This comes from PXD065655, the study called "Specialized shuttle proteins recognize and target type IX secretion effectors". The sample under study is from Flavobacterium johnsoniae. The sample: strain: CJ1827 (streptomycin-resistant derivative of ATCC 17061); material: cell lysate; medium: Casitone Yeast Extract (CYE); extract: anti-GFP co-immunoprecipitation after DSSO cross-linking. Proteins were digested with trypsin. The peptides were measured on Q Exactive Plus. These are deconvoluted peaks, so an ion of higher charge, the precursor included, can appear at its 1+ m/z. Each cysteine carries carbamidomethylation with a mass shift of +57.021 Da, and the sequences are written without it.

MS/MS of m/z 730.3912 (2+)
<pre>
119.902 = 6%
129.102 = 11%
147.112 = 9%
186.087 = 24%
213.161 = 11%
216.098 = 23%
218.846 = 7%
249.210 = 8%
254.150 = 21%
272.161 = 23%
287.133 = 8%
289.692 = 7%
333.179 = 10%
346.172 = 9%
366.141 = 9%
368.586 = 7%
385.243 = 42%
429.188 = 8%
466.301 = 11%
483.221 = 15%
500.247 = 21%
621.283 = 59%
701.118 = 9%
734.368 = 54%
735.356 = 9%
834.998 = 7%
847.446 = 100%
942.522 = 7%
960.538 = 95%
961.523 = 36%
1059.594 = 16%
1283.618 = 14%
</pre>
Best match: ANTNVIILSSNGEK
Certainty: 0.99
Modified residues: none; Theoretical neutral mass: 1458.7678 Da; Precursor mass error: +0.0 ppm; Explained intensity: 66%; Bonds covered: 9 of 13; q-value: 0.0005; Protein: Protein involved in gliding motility SprC (SAMN05444388_108160, A0A1M5RIS8); Protein positions: 426-439; Organism: Flavobacterium johnsoniae; Precursor neutral mass: 1458.768 Da; Order not shown by the fragments: A1-N2, S9-N11, G12-E13
Assignments:
147.112	y1
333.179	y3
621.283	y6
734.368	y7
847.446	y8
960.538	y9
1059.594	y10
186.087	b2
287.133	b3
500.247	b5
129.102	y1-H2O
942.522	y9-H2O
483.221	b5-NH3
213.161	internal VI
216.098	internal NT